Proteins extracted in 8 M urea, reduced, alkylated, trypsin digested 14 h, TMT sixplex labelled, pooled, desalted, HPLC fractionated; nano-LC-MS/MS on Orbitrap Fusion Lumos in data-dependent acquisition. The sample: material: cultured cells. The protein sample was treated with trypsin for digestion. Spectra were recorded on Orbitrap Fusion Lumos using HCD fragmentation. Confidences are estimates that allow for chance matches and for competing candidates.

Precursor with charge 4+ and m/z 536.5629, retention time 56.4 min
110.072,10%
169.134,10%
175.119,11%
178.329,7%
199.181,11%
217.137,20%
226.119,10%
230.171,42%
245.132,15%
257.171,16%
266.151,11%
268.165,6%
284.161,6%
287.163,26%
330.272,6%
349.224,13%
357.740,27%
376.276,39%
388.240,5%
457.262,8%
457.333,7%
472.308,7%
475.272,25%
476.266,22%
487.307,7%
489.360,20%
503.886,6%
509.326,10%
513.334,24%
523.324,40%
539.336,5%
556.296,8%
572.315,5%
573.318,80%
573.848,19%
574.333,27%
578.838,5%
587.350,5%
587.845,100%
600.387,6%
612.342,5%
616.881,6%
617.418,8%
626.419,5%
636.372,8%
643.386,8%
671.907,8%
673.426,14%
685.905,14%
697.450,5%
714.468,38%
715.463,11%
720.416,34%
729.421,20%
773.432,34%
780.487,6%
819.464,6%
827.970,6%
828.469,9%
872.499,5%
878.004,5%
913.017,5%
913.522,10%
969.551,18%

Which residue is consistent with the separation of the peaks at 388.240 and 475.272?
The step is 87.032; serine (S) has residue mass 87.032 and matches it.

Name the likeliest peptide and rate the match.
(tmt)-SASVNK(tmt)EPVSLPGIMR (99%)

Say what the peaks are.
175.119  y1+
217.137  int. IM-CO
230.171  whole tag
245.132  int. IM
266.151  int. PVS-H2O
268.165  int. LPG
284.161  int. PVS
287.163  y5++
388.240  b2+
457.262  b3-H2O+
472.308  int. NK(tmt)
475.272  b3+
476.266  y4+
487.307  int. K(tmt)E
523.324  b6++
556.296  y5-NH3+
573.318  y5+
578.838  b7-H2O++
587.845  b7++
636.372  b8++
685.905  b9++
720.416  b10-H2O++
729.421  b10++
773.432  y7+
872.499  y8+
969.551  y9+